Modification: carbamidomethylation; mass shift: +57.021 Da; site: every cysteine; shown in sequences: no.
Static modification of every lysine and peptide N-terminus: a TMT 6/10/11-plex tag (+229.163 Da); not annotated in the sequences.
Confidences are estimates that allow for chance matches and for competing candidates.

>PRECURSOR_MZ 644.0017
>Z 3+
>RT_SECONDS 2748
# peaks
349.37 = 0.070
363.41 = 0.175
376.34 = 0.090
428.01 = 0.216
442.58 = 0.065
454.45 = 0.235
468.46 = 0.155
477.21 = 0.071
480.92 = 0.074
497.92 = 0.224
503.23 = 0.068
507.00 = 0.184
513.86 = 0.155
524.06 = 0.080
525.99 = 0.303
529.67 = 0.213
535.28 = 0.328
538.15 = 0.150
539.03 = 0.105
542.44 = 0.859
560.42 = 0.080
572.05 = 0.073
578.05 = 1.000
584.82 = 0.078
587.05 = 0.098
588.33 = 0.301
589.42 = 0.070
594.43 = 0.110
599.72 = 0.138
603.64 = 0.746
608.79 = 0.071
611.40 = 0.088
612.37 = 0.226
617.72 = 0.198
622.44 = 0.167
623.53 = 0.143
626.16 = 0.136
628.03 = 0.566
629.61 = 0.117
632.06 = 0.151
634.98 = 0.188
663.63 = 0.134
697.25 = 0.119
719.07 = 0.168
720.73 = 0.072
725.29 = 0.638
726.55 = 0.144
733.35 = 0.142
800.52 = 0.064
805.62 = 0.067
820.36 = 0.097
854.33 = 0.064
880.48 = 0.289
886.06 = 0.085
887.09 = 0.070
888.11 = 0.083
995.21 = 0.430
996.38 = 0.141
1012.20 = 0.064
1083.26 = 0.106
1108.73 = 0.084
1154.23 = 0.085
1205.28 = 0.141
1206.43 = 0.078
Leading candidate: ETQHPIDFETSLQR
Confidence in the match: 99%
Other contenders: n/a
Molecular formula: C81[13C]4H133N22[15N]O28; Calculated mass: 1928.9795 Da; Protein: PH and SEC7 domain-containing protein 3 (PSD3, Q9NYI0); Residues: 315-328; Protein's organism: Homo sapiens; Precursor neutral mass: 1928.983 Da; Stretches of unproven order: E1-Q3, E9-T10, S11-R14
Assignments: 363.41 (b4++), 468.46 (b6++), 503.23 (y4), 525.99 (b7++), 560.42 (a3), 588.33 (b3), 589.42 (b3 isotope), 594.43 (y10-H2O++), 599.72 (b8++), 603.64 (y10++), 725.29 (b4), 733.35 (y6), 880.48 (y7), 995.21 (y8), 996.38 (y8 isotope), 1108.73 (y9)

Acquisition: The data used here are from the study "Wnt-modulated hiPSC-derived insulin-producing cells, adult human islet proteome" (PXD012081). Species of origin: Homo sapiens. Sample conditions: run type: fraction series; material: hiPSC-derived pancreatic endocrine cells and adult pancreatic islets (mixed in TMT pool); extract: basic pH reversed-phase peptide fraction. Digestion enzyme: trypsin. MS/MS on Orbitrap Fusion, fragmentation by CID. The fragment scans are low resolution (about ±0.5 m/z).